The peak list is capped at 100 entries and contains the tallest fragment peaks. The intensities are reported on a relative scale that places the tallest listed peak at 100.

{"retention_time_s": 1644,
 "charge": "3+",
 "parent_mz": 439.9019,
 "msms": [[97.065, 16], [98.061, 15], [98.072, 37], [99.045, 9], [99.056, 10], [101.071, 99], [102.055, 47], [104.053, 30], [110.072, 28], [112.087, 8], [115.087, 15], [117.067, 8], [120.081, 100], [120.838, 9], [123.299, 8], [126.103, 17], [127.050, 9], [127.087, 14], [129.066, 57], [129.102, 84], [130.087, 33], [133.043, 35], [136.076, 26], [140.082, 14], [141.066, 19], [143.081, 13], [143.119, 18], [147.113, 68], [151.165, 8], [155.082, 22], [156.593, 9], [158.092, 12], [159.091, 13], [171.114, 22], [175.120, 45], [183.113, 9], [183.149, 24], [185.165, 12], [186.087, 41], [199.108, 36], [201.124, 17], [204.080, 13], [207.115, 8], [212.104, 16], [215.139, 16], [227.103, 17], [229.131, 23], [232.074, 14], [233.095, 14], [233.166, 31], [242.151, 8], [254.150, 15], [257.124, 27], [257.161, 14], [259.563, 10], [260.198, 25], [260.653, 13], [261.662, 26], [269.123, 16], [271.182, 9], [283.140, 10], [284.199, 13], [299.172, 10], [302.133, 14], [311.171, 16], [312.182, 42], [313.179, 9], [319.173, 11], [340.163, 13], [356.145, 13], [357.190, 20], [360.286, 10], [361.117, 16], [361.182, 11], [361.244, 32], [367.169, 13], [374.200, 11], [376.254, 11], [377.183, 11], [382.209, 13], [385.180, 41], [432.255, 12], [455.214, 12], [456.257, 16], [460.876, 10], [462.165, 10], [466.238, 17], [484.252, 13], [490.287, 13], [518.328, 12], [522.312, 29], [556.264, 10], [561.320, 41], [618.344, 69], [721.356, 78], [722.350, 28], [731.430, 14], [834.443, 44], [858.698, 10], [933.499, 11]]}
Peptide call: GAAGGAVLC(+57.02)AETLK, almost certain
Formula: C55H96N16O19S | Monoisotopic mass: 1316.6758 Da | Error: +6.1 ppm | Cleavages seen: 10 of 13 | Measured neutral mass: 1316.684 Da
What each peak is: a2 = 101.071, imm(E) = 102.055, b2 = 129.066, y1-H2O = 129.102, y1-NH3 = 130.087, imm(C(cam)) = 133.043, y1 = 147.113, int AGG = 186.087, a4 = 229.131, b4 = 257.124, y2 = 260.198, int AVL = 284.199, int AET = 302.133, a6 = 357.190, int C(+57.02)AE = 361.117, y6(2+) = 361.182, y3 = 361.244, b6-H2O = 367.169, b6 = 385.180, a7 = 456.257, int C(+57.02)AET = 462.165, b7-H2O = 466.238, b7 = 484.252, y4 = 490.287, y5 = 561.320, y6 = 721.356, y7 = 834.443, y8 = 933.499

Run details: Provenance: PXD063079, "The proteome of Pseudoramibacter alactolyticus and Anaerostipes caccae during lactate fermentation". Organisms in this study: Anaerostipes caccae and Pseudoramibacter alactolyticus. Recorded for this sample: material: cells; time: mid-exponential phase. The protease used was trypsin. Mass spectrometer: Q Exactive. Fragmentation method: HCD.